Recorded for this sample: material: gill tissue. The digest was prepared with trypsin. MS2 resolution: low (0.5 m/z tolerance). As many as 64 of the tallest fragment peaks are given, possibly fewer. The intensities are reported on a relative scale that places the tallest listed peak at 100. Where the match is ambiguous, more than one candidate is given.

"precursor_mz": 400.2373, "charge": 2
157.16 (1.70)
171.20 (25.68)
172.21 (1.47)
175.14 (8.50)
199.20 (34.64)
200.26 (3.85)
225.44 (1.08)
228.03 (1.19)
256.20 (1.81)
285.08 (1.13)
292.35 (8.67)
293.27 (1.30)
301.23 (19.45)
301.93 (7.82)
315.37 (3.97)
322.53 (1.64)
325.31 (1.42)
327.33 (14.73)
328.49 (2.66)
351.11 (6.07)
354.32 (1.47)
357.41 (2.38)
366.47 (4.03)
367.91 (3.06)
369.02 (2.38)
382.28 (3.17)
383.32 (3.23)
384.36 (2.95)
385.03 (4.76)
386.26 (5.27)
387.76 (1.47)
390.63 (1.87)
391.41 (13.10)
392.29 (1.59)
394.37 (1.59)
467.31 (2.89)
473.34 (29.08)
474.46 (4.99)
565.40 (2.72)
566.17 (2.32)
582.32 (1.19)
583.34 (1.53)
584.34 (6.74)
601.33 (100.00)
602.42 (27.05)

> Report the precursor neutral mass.
It comes to 798.460 Da, via (m/z − 1.00728) × 2.

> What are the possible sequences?
VVQSAPAK
Estimated confidence: almost certain

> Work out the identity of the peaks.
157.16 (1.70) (?)
171.20 (25.68) (a2)
172.21 (1.47) (?)
175.14 (8.50) (?)
199.20 (34.64) (b2)
200.26 (3.85) (?)
225.44 (1.08) (?)
228.03 (1.19) (?)
256.20 (1.81) (?)
285.08 (1.13) (?)
292.35 (8.67) (y6-H2O++)
293.27 (1.30) (?)
301.23 (19.45) (y6++)
301.93 (7.82) (?)
315.37 (3.97) (y3)
322.53 (1.64) (?)
325.31 (1.42) (?)
327.33 (14.73) (b3)
328.49 (2.66) (?)
351.11 (6.07) (?)
354.32 (1.47) (?)
357.41 (2.38) (?)
366.47 (4.03) (?)
367.91 (3.06) (?)
369.02 (2.38) (?)
382.28 (3.17) (?)
383.32 (3.23) (?)
384.36 (2.95) (?)
385.03 (4.76) (?)
386.26 (5.27) (?)
387.76 (1.47) (?)
390.63 (1.87) (?)
391.41 (13.10) (p-H2O++)
392.29 (1.59) (?)
394.37 (1.59) (?)
467.31 (2.89) (b5-H2O)
473.34 (29.08) (y5)
474.46 (4.99) (y5 isotope)
565.40 (2.72) (b6-NH3)
566.17 (2.32) (?)
582.32 (1.19) (?)
583.34 (1.53) (?)
584.34 (6.74) (y6-NH3)
601.33 (100.00) (y6)
602.42 (27.05) (y6 isotope)

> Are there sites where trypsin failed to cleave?
Count: 0.

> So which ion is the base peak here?
That peak, m/z 601.33, is y6: the last 6 residues (QSAPAK), charge 1+.

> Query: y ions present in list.
y3, y5 and y6.

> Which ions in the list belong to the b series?
b2 and b3.